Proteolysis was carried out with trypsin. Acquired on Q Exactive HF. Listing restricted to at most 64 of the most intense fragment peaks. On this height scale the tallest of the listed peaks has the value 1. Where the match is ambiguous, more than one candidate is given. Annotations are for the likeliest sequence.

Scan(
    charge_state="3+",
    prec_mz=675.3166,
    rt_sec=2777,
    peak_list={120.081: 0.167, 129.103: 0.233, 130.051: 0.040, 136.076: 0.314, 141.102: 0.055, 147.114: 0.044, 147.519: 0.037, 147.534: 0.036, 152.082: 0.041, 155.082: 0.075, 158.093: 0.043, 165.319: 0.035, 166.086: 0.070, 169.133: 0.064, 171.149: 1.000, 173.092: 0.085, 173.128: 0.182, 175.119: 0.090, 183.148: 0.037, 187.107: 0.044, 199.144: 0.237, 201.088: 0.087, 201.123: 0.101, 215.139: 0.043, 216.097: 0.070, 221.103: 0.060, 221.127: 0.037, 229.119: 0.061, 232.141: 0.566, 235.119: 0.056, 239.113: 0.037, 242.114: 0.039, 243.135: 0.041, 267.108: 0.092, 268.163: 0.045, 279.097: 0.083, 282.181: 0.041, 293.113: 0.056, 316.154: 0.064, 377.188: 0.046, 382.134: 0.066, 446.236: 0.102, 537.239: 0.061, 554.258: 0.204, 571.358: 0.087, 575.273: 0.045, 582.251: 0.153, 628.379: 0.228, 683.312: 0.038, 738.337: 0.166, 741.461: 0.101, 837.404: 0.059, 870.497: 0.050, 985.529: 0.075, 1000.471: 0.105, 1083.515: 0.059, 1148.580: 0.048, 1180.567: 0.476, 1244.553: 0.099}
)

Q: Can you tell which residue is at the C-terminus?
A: That is arginine (R).

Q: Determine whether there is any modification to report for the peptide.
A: Yes. Modification entry: oxidation on M9.

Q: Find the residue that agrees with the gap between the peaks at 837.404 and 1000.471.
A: Gap 163.067: tyrosine (Y), residue mass 163.063.

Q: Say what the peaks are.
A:
* 136.076 = imm. Y
* 158.093 = y_1-NH3
* 171.149 = a_2
* 173.128 = int SI-CO
* 175.119 = y_1
* 187.107 = int VS
* 199.144 = b_2
* 201.123 = int SI
* 229.119 = int ID
* 232.141 = y_2
* 235.119 = int HP
* 239.113 = int EH-CO
* 267.108 = int EH
* 268.163 = b_3-H2O
* 293.113 = int YE
* 382.134 = int DEH
* 446.236 = y_4
* 575.273 = y_5
* 738.337 = y_6
* 837.404 = y_7
* 1000.471 = y_8
* 1083.515 = y_9-CH4SO
* 1180.567 = y_10-CH4SO
* 1244.553 = y_10

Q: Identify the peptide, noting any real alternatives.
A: VVSIDEHPM[Oxidation]YVYEVDGR
Match probability: 0.99

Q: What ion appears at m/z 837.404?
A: Peak at m/z 837.404, assigned y_7: the last 7 residues (VYEVDGR), charge 1+.

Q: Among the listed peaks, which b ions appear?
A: b2.